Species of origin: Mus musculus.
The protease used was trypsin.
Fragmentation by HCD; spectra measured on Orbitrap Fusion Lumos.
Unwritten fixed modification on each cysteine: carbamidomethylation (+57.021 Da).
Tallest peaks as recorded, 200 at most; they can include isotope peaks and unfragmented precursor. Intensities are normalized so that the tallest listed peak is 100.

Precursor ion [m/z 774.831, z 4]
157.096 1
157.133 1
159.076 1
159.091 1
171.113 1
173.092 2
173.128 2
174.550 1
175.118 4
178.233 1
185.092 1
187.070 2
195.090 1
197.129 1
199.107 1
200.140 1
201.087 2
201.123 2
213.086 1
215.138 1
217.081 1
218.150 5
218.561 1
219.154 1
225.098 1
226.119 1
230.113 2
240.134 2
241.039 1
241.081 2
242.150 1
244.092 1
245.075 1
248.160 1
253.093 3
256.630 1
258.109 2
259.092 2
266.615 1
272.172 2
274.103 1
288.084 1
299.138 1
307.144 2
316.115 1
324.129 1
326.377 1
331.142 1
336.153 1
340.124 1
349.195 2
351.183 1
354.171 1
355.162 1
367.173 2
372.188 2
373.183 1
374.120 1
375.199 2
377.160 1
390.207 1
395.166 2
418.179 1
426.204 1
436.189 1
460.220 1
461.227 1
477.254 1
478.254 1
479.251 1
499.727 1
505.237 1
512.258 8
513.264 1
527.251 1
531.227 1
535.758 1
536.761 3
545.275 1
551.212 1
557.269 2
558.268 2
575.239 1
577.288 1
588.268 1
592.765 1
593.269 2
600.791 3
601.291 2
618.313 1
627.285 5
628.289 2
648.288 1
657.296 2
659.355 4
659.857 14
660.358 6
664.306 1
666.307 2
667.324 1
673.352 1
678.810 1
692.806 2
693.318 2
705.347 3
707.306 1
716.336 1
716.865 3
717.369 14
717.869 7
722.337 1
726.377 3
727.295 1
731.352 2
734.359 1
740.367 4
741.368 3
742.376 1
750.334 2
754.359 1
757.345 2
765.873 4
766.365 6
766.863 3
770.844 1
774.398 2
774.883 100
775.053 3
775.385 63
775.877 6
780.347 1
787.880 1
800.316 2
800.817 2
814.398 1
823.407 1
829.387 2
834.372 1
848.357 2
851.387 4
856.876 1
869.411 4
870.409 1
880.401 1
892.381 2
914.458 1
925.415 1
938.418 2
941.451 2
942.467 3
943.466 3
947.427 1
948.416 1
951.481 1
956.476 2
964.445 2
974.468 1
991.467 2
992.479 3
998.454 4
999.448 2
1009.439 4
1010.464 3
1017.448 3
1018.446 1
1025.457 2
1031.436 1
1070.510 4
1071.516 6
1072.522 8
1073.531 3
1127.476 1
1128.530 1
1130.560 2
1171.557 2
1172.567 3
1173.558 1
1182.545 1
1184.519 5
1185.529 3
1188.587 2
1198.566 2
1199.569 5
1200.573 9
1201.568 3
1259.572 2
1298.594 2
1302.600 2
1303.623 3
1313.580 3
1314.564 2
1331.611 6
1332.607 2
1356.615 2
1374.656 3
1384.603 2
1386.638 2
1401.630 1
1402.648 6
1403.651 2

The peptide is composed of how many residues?
28 residues.

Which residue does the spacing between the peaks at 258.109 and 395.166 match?
Gap: 137.057 | Match: histidine (H) | Residue mass: 137.059

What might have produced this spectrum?
EAGHGPGKDEM[+15.9949]TDEELAEGEEEIDHAER
Confidence: confident

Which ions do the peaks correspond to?
173.092 → a(2)
175.118 → y(1)
201.087 → b(2)
230.113 → a(3)
256.630 → y(4) 2+
258.109 → b(3)
316.115 → int. EGE
324.129 → int. DHA
367.173 → a(4)
374.120 → int. DEE
375.199 → y(3)
377.160 → b(4)-H2O
395.166 → b(4)
426.204 → y(7)-H2O 2+
499.727 → y(8) 2+
512.258 → y(4)
513.264 → y(4) isotope
531.227 → b(6)-H2O
592.765 → y(10) 2+
627.285 → y(5)
628.289 → y(5) isotope
648.288 → y(11)-H2O 2+
657.296 → y(11) 2+
692.806 → y(12) 2+
716.336 → b(8)-H2O
727.295 → b(14)-NH3 2+
734.359 → b(8)
740.367 → y(6)
741.368 → y(6) isotope
742.376 → y(6) 2nd isotope
800.316 → b(15) 2+
800.817 → b(15) 2+ isotope
848.357 → b(16)-NH3 2+
851.387 → y(7)-H2O
869.411 → y(7)
870.409 → y(7) isotope
892.381 → b(17) 2+
998.454 → y(8)
1127.476 → y(9)
1184.519 → y(10)
1185.529 → y(10) isotope
1313.580 → y(11)
1314.564 → y(23)-NH3 2+
1384.603 → y(12)

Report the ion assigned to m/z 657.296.
Ion: y(11) 2+. m/z: 657.296. Corresponds to the last 11 residues (EGEEEIDHAER), charge 2+.

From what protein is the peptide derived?
Calcium-transporting ATPase (Atp2b3, Q0VF55), residues 1068 to 1095.

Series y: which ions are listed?
y1, y3, y4, y5, y6, y7, y8, y9, y10, y11 and y12.

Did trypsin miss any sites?
1, C-terminal to K8.